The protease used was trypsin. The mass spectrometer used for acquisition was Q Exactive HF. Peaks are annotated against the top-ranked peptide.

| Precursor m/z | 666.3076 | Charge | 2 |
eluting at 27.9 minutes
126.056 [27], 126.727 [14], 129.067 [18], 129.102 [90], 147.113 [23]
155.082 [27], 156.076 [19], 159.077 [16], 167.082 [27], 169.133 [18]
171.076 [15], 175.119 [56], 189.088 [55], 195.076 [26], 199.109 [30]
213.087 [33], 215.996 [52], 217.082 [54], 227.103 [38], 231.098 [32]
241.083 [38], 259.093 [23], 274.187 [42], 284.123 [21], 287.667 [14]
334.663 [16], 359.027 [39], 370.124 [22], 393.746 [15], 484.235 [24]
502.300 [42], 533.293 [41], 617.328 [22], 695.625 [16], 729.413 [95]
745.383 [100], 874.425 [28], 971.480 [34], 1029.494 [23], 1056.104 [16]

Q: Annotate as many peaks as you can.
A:
745.383,y7
175.119,y1
189.088,a2
217.082,b2
274.187,y2
502.300,y4
971.480,y9
874.425,y8
617.328,y5
284.123,int GPE

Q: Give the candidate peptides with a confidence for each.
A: SESGPEGADVEVR
Est. probability: 99%

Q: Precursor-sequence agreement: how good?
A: The error is +0.4 ppm relative to the theoretical m/z of 666.3073.